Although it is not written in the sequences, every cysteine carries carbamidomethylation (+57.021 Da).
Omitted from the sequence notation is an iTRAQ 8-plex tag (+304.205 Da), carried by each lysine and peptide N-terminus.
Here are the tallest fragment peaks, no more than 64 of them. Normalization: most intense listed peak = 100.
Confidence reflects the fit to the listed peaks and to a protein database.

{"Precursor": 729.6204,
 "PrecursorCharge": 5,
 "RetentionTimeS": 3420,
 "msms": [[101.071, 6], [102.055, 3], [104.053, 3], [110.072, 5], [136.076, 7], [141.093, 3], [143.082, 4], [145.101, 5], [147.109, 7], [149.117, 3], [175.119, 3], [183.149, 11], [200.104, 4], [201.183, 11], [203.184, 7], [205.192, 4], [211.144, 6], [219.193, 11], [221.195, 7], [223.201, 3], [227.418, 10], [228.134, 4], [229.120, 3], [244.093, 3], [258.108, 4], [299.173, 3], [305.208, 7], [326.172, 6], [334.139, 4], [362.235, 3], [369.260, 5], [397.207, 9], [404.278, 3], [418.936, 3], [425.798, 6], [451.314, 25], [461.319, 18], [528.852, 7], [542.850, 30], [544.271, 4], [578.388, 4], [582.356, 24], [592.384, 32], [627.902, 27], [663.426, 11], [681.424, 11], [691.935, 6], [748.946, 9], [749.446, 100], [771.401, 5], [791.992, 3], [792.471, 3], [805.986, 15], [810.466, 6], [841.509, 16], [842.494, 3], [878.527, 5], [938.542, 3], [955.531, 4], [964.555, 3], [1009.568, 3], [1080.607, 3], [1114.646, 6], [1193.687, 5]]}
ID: KLAYVAAGDLAPINAFIGGLAAQEVMK, probability 99%
Modified residues: only the fixed ones | Elemental formula: C146[13C]21H275N40[15N]3O44S | Monoisotopic mass: 3643.0939 Da | Precursor mass error: -7.8 ppm | Explained intensity: 72% | Cleavages seen: 19 of 26 | Protein match: Ubiquitin-like modifier-activating enzyme 1 (UBA1, A0A452FHX6) | Location: 493-519 | Stretches of unproven order: P12-G19
Fragment ions: y1 +K 451.31; y2 +M 582.36; y3 +V 681.42; y4 +E 810.47; y5 +Q 938.54; y6 +A 1009.57; y7 +A 1080.61; y8 +L 1193.69; b1^2 +K 369.26; b2^2 +L 425.80; b3^2 +A 461.32; b4^2 +Y 542.85; b5^2 +V 592.38; b6^2 +A 627.90; b7^2 +A 663.43; b8^2 +G 691.94; b9^2 +D 749.45; b10^2 +L 805.99; b11^2 +A 841.51; y4-H2O 792.47; internal AA 143.08; internal PI-CO 183.15; internal AQ 200.10; internal PI 211.14; internal IN 228.13; internal DL 229.12; internal AGD 244.09; internal QE 258.11; internal DLAP 397.21; Q immonium 101.07; E immonium 102.06; M immonium 104.05; Y immonium 136.08

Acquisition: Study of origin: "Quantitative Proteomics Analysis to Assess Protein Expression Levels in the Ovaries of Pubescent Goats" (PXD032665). The sample derives from Capra hircus. The sample: strain: Anhui white goat; material: ovary; itraq mix: prepubertal and pubertal ovaries. Enzymatic digestion was performed using trypsin. MS used: Q Exactive HF.